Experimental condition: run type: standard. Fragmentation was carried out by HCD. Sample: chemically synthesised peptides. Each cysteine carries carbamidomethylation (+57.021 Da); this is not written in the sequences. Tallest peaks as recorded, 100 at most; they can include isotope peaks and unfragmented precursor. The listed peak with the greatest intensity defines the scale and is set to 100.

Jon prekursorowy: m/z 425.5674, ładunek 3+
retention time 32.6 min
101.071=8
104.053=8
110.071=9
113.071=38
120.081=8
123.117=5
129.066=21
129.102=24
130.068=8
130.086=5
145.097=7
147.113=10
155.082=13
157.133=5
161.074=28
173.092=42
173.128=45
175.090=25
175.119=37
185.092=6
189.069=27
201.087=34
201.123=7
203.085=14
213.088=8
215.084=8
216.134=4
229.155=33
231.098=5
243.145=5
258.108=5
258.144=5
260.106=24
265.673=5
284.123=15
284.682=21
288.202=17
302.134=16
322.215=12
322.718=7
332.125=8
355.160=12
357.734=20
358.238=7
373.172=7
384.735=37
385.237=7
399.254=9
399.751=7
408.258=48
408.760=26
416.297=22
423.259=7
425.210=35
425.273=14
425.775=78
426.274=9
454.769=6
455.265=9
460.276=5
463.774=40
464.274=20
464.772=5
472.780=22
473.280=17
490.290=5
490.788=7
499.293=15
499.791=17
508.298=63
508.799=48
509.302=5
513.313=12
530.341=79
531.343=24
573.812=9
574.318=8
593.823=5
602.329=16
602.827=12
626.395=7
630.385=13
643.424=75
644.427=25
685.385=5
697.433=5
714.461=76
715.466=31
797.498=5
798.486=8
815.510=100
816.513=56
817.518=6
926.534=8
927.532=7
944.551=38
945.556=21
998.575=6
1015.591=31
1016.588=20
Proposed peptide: AGMAETALNKLR [99%]
Mods: none; Elemental formula: C53H95N17O17S; Error: -0.7 ppm; Matched intensity: 73%; Bond coverage: 11 of 11
Assigned peaks:
101.071,a2
104.053,immonium M
129.066,b2
145.097,int(TA-CO)
155.082,int(TA-H2O)
161.074,int(GM-CO)
173.092,int(TA)
175.090,int(MA-CO)
175.119,y1
189.069,int(GM)
201.087,int(AE)
203.085,int(MA)
213.088,int(ET-H2O)
231.098,int(ET)
243.145,int(NK)
260.106,b3
265.673,y4++
284.123,int(AET-H2O)
288.202,y2
302.134,int(AET)
322.215,y5++
322.718,y5++ isotope
332.125,int(MAE)
357.734,y6++
358.238,y6++ isotope
373.172,int(AETA)
399.254,y7-H2O++
408.258,y7++
408.760,y7++ isotope
416.297,y3
463.774,y8-H2O++
464.274,y8-H2O++ isotope
464.772,y8-H2O++ 2nd isotope
472.780,y8++
473.280,y8++ isotope
499.293,y9-H2O++
499.791,y9-H2O++ isotope
508.298,y9++
508.799,y9++ isotope
509.302,y9++ 2nd isotope
513.313,y4-NH3
530.341,y4
531.343,y4 isotope
602.329,y11++
602.827,y11++ isotope
626.395,y5-NH3
643.424,y5
644.427,y5 isotope
697.433,y6-NH3
714.461,y6
715.466,y6 isotope
797.498,y7-H2O
798.486,y7-NH3
815.510,y7
816.513,y7 isotope
817.518,y7 2nd isotope
926.534,y8-H2O
927.532,y8-H2O isotope
944.551,y8
945.556,y8 isotope
1015.591,y9
1016.588,y9 isotope